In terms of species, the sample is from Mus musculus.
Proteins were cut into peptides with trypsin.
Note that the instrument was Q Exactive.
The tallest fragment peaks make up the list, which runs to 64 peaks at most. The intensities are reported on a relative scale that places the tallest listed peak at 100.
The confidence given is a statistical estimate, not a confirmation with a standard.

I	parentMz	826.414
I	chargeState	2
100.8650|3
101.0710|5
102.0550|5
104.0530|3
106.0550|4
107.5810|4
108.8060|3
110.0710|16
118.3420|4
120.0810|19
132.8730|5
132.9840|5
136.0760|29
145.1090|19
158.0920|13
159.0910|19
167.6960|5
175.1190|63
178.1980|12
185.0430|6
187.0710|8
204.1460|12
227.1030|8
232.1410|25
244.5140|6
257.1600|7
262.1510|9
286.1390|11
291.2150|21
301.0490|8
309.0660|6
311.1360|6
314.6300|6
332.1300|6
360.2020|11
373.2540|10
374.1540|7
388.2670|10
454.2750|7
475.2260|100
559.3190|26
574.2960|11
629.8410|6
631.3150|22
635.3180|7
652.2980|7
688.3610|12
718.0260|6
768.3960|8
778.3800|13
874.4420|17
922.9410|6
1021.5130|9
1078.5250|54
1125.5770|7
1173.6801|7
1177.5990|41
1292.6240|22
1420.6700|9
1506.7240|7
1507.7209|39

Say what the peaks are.
175.1190: y1
373.2540: y3
559.3190: y5
688.3610: y6
874.4420: y7
1021.5130: y8
1078.5250: y9
1177.5990: y10
1292.6240: y11
1420.6700: y12
232.1410: b1
360.2020: b2
475.2260: b3
574.2960: b4
631.3150: b5
778.3800: b6
158.0920: y1-NH3
257.1600: y2-NH3
204.1460: a1
187.0710: internal-EG
286.1390: internal-GEV
101.0710: immonium Q
102.0550: immonium E
120.0810: immonium F
159.0910: immonium W
145.1090: tag ion

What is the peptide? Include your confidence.
(itraq4)-SQDVGFWEGEVVR
Reliability: 0.99

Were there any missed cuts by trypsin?
Missed cleavages: none.

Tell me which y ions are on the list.
y1, y3, y5, y6, y7, y8, y9, y10, y11 and y12.

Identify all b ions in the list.
b1, b2, b3, b4, b5 and b6.